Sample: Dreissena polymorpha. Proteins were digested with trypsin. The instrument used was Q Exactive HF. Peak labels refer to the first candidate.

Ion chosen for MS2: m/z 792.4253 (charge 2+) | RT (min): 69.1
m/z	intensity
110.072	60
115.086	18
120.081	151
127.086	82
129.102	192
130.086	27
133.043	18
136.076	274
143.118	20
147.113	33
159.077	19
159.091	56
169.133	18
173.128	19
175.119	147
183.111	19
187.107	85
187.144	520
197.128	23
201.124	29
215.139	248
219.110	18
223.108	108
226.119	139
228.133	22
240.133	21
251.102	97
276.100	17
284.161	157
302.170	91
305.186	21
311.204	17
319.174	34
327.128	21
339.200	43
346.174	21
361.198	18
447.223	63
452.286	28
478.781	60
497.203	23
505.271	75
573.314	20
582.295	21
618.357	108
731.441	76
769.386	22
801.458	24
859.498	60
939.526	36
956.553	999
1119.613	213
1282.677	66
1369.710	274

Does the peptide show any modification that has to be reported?
No, none to report.

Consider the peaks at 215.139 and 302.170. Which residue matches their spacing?
The difference is 87.031, which corresponds to serine (S), residue mass 87.032.

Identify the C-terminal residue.
That is arginine (R).

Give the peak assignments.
{"Imm-Y": 136.076, "internal IS-28": 173.128, "y1": 175.119, "internal IS-18": 183.111, "internal SV": 187.107, "a2": 187.144, "b2-18": 197.128, "internal IS": 201.124, "b2": 215.139, "internal SY-28": 223.108, "internal PQ": 226.119, "internal SY": 251.102, "b3-18": 284.161, "b3": 302.170, "y3": 319.174, "internal PQI": 339.200, "b4-18": 447.223, "internal PQII": 452.286, "y9(2+)": 478.781, "y5": 505.271, "y6": 618.357, "y7": 731.441, "y8": 859.498, "y9-17": 939.526, "y9": 956.553, "y10": 1119.613, "y11": 1282.677, "y12": 1369.710}

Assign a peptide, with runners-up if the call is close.
* TISYYPQIISVSGR (confidence 99%)

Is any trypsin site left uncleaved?
None present.